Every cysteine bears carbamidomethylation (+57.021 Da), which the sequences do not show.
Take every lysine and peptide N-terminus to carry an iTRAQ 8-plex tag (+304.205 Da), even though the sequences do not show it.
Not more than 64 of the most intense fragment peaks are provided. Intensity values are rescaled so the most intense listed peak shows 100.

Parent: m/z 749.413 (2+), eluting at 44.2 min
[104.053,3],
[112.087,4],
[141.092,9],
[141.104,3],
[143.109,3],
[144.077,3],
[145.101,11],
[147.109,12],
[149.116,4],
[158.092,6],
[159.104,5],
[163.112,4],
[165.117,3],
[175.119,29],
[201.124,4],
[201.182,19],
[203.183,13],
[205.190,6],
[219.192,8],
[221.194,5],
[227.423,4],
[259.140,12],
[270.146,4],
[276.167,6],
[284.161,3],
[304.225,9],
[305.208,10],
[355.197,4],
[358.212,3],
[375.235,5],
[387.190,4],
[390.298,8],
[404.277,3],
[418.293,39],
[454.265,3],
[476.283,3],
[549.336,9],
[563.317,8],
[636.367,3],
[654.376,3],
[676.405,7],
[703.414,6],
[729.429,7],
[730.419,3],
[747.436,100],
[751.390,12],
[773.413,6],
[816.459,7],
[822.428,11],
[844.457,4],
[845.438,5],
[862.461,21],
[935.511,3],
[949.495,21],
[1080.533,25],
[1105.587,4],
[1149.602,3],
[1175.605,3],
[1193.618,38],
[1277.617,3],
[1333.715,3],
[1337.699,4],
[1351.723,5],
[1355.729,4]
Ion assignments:
104.053 imm M
112.087 imm R-NH3
158.092 y(1)-NH3
175.119 y(1)
201.124 internal-LS
259.140 y(2)-NH3
276.167 y(2)
358.212 y(3)-NH3
375.235 y(3)
387.190 internal-SN[Deamidated]AL
390.298 a(1)
418.293 b(1)
476.283 y(4)
549.336 b(2)
563.317 y(5)
636.367 b(3)
676.405 y(6)
729.429 y(7)-H2O
730.419 y(7)-NH3
747.436 y(7)
751.390 b(4)
822.428 b(5)
844.457 y(8)-H2O
845.438 y(8)-NH3
862.461 y(8)
935.511 b(6)
949.495 y(9)
1080.533 y(10)
1105.587 b(8)-H2O
Peptide call: LMSN[Deamidated]ALSTVTR
How sure: 99%
Chemical formula: C56[13C]7H112N17[15N]O21S; Calculated mass: 1496.8175 Da; Explained intensity: 62%; Backbone bonds with an ion: 10 of 10; Observed mass: 1496.811 Da; Stretches of unproven order: none

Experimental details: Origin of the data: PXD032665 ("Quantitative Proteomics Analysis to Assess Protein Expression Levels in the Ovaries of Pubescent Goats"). The sample was prepared from Capra hircus. Experimental condition: strain: Anhui white goat; material: ovary; itraq mix: prepubertal and pubertal ovaries. The protein sample was treated with trypsin for digestion. Measurements were performed with Q Exactive HF as the instrument.